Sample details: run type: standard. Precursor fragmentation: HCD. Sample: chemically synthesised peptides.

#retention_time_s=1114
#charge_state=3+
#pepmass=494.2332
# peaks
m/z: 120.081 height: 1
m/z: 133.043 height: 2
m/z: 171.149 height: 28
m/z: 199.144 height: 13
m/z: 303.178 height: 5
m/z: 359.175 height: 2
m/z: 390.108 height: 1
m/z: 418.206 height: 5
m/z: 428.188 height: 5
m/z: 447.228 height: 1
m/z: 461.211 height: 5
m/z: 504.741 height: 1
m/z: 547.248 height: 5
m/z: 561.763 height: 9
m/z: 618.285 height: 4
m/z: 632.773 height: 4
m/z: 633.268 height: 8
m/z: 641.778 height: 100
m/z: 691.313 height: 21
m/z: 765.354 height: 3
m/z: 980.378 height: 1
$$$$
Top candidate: VVC[Carbamidomethyl]NDKFAEDGAR
Match probability: 0.99
PTMs: carbamidomethylation on C3; Elemental formula: C61H97N19O22S; Precursor error: +0.1 ppm; Intensity explained: 100%; Backbone bonds with an ion: 10 of 12; Precursor neutral mass: 1479.678 Da
Ion assignments: 120.081 is imm F | 133.043 is imm C(cam) | 171.149 is a2 | 199.144 is b2 | 303.178 is y3 | 359.175 is b3 | 390.108 is int. C[Carbamidomethyl]ND | 418.206 is y4 | 428.188 is y11(3+) | 447.228 is y8(2+) | 461.211 is y12(3+) | 504.741 is y9(2+) | 547.248 is y5 | 561.763 is y10(2+) | 618.285 is y6 | 632.773 is y11-18(2+) | 633.268 is y11-17(2+) | 641.778 is y11(2+) | 691.313 is y12(2+) | 765.354 is y7